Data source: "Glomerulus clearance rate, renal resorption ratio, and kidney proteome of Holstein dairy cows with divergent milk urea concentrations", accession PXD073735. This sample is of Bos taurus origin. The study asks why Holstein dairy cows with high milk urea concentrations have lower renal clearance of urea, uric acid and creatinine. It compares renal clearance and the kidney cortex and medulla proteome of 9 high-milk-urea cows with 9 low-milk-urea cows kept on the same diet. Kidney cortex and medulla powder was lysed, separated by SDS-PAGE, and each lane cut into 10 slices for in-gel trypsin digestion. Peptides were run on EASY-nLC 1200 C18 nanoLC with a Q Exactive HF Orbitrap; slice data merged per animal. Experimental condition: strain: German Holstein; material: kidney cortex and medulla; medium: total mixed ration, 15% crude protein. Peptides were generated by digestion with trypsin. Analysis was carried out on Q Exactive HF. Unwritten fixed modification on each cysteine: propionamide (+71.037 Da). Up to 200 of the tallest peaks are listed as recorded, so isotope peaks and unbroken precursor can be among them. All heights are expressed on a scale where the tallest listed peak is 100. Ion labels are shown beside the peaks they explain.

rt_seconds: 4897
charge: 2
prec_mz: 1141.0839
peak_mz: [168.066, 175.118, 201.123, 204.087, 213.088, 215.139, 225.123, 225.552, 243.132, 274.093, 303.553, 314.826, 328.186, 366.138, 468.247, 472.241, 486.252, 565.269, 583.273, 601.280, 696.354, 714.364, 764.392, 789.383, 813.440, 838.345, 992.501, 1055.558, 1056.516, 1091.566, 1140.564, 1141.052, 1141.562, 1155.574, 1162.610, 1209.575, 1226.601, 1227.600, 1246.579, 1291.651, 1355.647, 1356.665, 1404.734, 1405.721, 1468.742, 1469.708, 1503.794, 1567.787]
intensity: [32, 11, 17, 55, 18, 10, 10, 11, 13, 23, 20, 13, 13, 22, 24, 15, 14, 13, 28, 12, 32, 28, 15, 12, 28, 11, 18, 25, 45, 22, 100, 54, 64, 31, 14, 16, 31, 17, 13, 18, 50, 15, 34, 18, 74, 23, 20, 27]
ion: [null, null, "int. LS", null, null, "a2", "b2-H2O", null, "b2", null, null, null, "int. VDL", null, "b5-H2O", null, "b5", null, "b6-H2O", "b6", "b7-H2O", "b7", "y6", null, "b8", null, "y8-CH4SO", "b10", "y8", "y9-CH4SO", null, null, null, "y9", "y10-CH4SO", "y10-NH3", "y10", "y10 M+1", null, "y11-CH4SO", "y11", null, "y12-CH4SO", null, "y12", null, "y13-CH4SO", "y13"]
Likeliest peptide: ELSGVDLVIEAVYEDM(+15.99)NLKK
Estimated probability: 0.99
Modifications: oxidation on M16
Elemental formula: C100H165N23O35S
Calculated monoisotopic mass: 2280.1559 Da
Error: -1.2 ppm
Protein's organism: Bos taurus
Residues the ladder does not order: E1-L2, S3-V5, Y13-E14, D15-K20